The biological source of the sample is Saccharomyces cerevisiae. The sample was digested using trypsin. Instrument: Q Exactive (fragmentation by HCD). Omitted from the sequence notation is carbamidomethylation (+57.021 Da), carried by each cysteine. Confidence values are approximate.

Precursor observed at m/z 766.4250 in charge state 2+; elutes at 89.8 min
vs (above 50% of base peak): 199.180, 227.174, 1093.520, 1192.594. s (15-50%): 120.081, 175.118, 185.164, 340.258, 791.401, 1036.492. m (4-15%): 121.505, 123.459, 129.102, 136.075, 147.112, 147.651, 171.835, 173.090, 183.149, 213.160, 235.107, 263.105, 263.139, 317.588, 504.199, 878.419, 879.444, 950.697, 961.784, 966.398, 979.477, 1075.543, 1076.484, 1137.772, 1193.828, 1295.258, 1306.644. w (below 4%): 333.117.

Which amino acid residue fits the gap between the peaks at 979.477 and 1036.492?
Between the peaks lies a gap of 57.015, matching glycine (G), for which the residue mass is 57.021.

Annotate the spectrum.
175.118 y1 +R | 791.401 y7 | 979.477 y9 +TS | 1036.492 y10 +G | 1093.520 y11 +G | 1192.594 y12 +V | 227.174 b2 +LL | 340.258 b3 +I | 1076.484 y11-NH3 | 199.180 a2 | 185.164 internal IV-CO | 213.160 internal IV | 120.081 immonium F

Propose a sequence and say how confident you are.
- LLIVGGTSPSGLFDR (confidence 0.99)

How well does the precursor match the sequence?
Expected m/z 766.4276; deviation -3.4 ppm.

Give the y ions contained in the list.
y1, y7, y9, y10, y11 and y12.